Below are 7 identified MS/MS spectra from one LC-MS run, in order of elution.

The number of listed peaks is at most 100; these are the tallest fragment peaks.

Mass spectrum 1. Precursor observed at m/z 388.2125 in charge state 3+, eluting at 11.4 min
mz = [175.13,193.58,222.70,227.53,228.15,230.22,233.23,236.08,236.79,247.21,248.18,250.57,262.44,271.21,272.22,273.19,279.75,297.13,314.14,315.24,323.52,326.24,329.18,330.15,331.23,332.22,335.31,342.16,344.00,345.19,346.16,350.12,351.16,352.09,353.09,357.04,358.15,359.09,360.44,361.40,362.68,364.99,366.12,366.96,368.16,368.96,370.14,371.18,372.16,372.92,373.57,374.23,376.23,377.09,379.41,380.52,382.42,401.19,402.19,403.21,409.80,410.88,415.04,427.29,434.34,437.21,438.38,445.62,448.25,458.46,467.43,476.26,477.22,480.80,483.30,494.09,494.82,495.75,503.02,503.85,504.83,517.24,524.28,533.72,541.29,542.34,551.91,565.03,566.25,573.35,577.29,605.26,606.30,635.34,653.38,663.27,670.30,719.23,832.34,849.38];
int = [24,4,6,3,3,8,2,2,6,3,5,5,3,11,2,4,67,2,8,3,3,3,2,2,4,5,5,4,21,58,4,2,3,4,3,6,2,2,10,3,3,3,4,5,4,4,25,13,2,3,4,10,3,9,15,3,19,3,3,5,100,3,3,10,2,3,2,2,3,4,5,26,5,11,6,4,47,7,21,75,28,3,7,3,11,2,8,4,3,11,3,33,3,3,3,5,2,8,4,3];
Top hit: [TMT6plex]-DMENLRR - firm, 99%
Peak labels: 175.13 -> y1+, 331.23 -> y2+, 279.75 -> y4++, 344.00 -> y5++, 409.80 -> y6++, 345.19 -> b1+, 476.26 -> b2+, 605.26 -> b3+, 719.23 -> b4+, 360.44 -> b4++, 832.34 -> b5+, 494.82 -> b6++, 427.29 -> y3-NH3+, 541.29 -> y4-NH3+, 448.25 -> a2+, 577.29 -> a3+, 382.42 -> p-H2O+++, 477.22 -> b2+ 13C, 542.34 -> y4-NH3+ 13C, 606.30 -> b3+ 13C

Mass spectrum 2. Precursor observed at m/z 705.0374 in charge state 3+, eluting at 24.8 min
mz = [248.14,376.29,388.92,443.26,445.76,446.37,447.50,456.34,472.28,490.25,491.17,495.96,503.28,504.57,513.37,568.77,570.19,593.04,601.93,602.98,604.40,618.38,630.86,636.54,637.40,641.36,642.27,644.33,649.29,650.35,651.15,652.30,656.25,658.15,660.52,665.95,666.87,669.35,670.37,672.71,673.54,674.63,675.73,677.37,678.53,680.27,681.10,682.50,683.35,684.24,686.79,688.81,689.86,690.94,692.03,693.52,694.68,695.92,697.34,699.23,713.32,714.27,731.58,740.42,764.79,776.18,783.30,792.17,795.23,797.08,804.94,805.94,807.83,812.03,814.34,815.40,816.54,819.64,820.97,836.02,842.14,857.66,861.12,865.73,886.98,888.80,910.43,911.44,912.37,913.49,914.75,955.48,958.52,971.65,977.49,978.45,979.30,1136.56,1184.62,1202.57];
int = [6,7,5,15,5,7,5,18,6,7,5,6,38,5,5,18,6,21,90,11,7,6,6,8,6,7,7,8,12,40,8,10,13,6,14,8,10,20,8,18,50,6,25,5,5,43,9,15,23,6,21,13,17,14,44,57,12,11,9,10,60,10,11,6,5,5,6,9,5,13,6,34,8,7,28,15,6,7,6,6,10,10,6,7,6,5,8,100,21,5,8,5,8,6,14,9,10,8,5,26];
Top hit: [TMT6plex]-AAAPENQPQYTPLPSGSR - good, 90%
Peak labels: 503.28 -> y5+, 713.32 -> y7+, 814.34 -> y8+, 977.49 -> y9+, 1202.57 -> y11+, 601.93 -> y11++, 665.95 -> y12++, 836.02 -> y15++, 443.26 -> b3+, 669.35 -> b5+, 783.30 -> b6+, 911.44 -> b7+, 1136.56 -> b9+, 568.77 -> b9++, 650.35 -> b10++, 805.94 -> b13++, 692.03 -> b11-H2O++, 797.08 -> b13-H2O++, 699.23 -> p-H2O+++, 670.37 -> b5+ 13C, 714.27 -> y7+ 13C, 815.40 -> y8+ 13C, 912.37 -> b7+ 13C, 978.45 -> y9+ 13C

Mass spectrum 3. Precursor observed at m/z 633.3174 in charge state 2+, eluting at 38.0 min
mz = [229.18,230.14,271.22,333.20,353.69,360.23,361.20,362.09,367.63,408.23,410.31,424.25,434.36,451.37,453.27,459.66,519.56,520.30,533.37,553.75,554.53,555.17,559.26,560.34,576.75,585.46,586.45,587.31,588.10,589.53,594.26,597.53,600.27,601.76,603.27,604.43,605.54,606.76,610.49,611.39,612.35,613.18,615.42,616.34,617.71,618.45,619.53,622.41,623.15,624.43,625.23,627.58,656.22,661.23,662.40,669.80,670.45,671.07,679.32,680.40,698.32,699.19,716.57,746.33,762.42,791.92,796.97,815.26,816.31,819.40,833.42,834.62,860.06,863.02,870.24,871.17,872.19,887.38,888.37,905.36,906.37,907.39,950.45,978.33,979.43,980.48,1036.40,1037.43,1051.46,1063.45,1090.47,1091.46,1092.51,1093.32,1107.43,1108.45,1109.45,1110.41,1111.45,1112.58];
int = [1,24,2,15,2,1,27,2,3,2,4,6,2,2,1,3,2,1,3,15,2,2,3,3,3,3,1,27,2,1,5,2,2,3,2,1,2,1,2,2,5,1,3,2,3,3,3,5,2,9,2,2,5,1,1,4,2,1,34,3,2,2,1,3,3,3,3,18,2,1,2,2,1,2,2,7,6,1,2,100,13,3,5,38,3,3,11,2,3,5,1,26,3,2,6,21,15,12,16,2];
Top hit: [TMT6plex]-MPEC[Nethylmaleimide]YIR - good, 95%
Peak labels: 679.32 -> y4+, 905.36 -> y6+, 361.20 -> b1+, 587.31 -> b3+, 815.26 -> b4+, 978.33 -> b5+, 1091.46 -> b6+, 333.20 -> a1+, 559.26 -> a3+, 1063.45 -> a6+, 624.43 -> p-H2O++, 362.09 -> b1+ 13C, 680.40 -> y4+ 13C, 816.31 -> b4+ 13C, 906.37 -> y6+ 13C, 979.43 -> b5+ 13C, 1092.51 -> b6+ 13C

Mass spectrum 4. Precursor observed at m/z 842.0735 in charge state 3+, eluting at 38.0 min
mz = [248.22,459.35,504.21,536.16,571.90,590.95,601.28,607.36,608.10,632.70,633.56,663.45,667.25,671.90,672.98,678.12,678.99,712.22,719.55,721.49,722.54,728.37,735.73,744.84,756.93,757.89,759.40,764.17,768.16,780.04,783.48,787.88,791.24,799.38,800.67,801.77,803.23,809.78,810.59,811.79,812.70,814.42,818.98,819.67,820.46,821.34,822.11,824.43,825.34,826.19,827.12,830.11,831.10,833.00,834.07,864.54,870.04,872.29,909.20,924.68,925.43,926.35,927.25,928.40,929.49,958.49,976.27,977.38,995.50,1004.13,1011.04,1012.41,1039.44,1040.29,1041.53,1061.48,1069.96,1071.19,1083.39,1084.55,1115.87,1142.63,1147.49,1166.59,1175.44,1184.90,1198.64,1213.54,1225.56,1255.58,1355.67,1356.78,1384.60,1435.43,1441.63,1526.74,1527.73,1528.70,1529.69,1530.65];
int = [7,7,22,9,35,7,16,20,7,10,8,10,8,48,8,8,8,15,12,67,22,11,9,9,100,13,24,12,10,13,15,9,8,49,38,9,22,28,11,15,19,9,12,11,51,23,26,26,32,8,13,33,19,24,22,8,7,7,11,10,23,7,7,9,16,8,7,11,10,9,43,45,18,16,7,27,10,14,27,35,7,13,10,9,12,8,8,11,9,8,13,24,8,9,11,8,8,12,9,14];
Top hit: [TMT6plex]-AATQGNGELAAEVASSNGYTC[Nethylmaleimide]R - good, 90%
Peak labels: 504.21 -> y3+, 667.25 -> y4+, 925.43 -> y7+, 1012.41 -> y8+, 1083.39 -> y9+, 601.28 -> b4+, 958.49 -> b8+, 1142.63 -> b10+, 571.90 -> b10++, 1213.54 -> b11+, 607.36 -> b11++, 671.90 -> b12++, 1441.63 -> b13+, 721.49 -> b13++, 756.93 -> b14++, 800.67 -> b15++, 929.49 -> b18++, 1011.04 -> b19++, 1061.48 -> b20++, 1175.44 -> b21++, 1166.59 -> b21-H2O++, 926.35 -> y7+ 13C

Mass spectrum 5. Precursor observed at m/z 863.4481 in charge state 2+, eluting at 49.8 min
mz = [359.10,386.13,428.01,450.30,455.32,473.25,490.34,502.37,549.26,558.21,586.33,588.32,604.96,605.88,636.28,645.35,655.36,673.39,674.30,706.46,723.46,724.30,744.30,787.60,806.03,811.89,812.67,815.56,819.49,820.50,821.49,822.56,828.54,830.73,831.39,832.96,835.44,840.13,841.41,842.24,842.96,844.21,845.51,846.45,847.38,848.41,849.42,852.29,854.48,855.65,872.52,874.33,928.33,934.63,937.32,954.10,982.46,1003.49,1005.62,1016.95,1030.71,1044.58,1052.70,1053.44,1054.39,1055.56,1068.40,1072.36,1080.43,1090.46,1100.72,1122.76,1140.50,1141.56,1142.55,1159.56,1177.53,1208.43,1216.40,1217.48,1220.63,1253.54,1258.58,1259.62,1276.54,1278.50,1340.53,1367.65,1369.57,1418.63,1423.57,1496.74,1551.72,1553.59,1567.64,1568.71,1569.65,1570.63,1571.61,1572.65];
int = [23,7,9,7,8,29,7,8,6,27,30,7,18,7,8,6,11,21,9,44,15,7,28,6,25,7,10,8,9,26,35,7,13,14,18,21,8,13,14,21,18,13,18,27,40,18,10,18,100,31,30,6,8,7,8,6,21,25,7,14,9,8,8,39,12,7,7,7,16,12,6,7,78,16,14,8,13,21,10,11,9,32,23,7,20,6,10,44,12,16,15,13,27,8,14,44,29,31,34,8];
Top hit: [TMT6plex]-ENLSAQMSSVFQR - firm, 99%
Peak labels: 450.30 -> y3+, 549.26 -> y4+, 636.28 -> y5+, 723.46 -> y6+, 982.46 -> y8+, 1053.44 -> y9+, 1140.50 -> y10+, 1253.54 -> y11+, 1367.65 -> y12+, 359.10 -> b1+, 473.25 -> b2+, 586.33 -> b3+, 673.39 -> b4+, 744.30 -> b5+, 872.52 -> b6+, 1003.49 -> b7+, 1090.46 -> b8+, 1177.53 -> b9+, 1276.54 -> b10+, 1423.57 -> b11+, 1551.72 -> b12+, 455.32 -> b2-H2O+, 655.36 -> b4-H2O+, 1072.36 -> b8-H2O+, 1159.56 -> b9-H2O+, 1258.58 -> b10-H2O+, 645.35 -> a4+, 674.30 -> b4+ 13C, 724.30 -> y6+ 13C, 1054.39 -> y9+ 13C, 1141.56 -> y10+ 13C

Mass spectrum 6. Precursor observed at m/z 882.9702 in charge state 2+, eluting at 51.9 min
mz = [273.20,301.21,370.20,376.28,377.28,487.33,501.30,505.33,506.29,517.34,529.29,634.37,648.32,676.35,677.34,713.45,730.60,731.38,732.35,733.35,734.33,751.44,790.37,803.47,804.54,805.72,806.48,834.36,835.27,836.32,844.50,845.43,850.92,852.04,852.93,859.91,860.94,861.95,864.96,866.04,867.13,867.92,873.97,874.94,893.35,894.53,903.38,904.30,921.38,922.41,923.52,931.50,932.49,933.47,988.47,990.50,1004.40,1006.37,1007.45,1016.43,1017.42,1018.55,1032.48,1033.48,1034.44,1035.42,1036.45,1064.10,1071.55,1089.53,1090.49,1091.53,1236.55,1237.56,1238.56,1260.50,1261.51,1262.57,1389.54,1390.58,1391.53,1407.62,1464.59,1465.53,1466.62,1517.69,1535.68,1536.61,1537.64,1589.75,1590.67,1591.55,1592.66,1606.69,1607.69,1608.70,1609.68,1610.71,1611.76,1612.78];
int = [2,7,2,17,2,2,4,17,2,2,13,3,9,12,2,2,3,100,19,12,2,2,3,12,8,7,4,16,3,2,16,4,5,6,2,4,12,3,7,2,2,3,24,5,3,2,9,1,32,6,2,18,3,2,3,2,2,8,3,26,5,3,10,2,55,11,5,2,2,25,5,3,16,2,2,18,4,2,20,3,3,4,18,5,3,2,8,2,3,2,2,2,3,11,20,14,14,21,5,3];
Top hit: [TMT6plex]-AC[Nethylmaleimide]FGTSLPEEK[TMT6plex] - firm, 99%
Peak labels: 376.28 -> y1+, 505.33 -> y2+, 634.37 -> y3+, 731.38 -> y4+, 844.50 -> y5+, 931.50 -> y6+, 1032.48 -> y7+, 1089.53 -> y8+, 1236.55 -> y9+, 1464.59 -> y10+, 301.21 -> b1+, 529.29 -> b2+, 676.35 -> b3+, 733.35 -> b4+, 834.36 -> b5+, 921.38 -> b6+, 1034.44 -> b7+, 1260.50 -> b9+, 1389.54 -> b10+, 487.33 -> y2-H2O+, 1071.55 -> y8-H2O+, 903.38 -> b6-H2O+, 1016.43 -> b7-H2O+, 273.20 -> a1+, 501.30 -> a2+, 648.32 -> a3+, 893.35 -> a6+, 873.97 -> p-H2O++, 377.28 -> y1+ 13C, 506.29 -> y2+ 13C, 677.34 -> b3+ 13C, 732.35 -> y4+ 13C, 734.33 -> b4+ 13C, 835.27 -> b5+ 13C, 845.43 -> y5+ 13C, 904.30 -> b6-H2O+ 13C, 922.41 -> b6+ 13C, 932.49 -> y6+ 13C, 1017.42 -> b7-H2O+ 13C, 1033.48 -> y7+ 13C, 1035.42 -> b7+ 13C, 1090.49 -> y8+ 13C, 1237.56 -> y9+ 13C, 1261.51 -> b9+ 13C, 1390.58 -> b10+ 13C, 1465.53 -> y10+ 13C

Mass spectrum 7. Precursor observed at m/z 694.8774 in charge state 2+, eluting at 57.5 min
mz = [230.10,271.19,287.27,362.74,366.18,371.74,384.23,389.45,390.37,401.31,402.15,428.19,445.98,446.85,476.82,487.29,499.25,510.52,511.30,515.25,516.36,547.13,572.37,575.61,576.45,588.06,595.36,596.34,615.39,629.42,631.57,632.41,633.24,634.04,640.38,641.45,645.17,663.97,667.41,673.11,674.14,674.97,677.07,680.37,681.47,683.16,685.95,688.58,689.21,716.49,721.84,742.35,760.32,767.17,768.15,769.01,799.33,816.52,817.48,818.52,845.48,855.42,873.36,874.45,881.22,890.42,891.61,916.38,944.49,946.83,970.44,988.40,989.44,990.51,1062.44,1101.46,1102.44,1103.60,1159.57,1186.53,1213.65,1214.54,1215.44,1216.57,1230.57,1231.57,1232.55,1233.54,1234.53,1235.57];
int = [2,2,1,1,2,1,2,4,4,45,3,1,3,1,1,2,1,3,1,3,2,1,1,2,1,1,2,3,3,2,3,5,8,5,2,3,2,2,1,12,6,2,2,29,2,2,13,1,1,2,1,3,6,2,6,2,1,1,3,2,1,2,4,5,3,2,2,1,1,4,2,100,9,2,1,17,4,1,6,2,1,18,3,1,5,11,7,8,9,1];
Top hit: [TMT6plex]-GC[Nethylmaleimide]GTSLDLLR - firm, 99%
Peak labels: 401.31 -> y3+, 716.49 -> y6+, 817.48 -> y7+, 874.45 -> y8+, 515.25 -> b2+, 673.11 -> b4+, 760.32 -> b5+, 873.36 -> b6+, 988.40 -> b7+, 1101.46 -> b8+, 1214.54 -> b9+, 271.19 -> y2-NH3+, 742.35 -> b5-H2O+, 970.44 -> b7-H2O+, 685.95 -> p-H2O++, 402.15 -> y3+ 13C, 674.14 -> b4+ 13C, 818.52 -> y7+ 13C, 989.44 -> b7+ 13C, 1215.44 -> b9+ 13C

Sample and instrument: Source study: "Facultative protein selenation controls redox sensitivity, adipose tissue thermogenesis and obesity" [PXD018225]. The material is from Mus musculus. Digestion: trypsin. MS2 spectra: CID, acquired on LTQ Orbitrap Velos. Fragment m/z values are accurate only to about 0.5.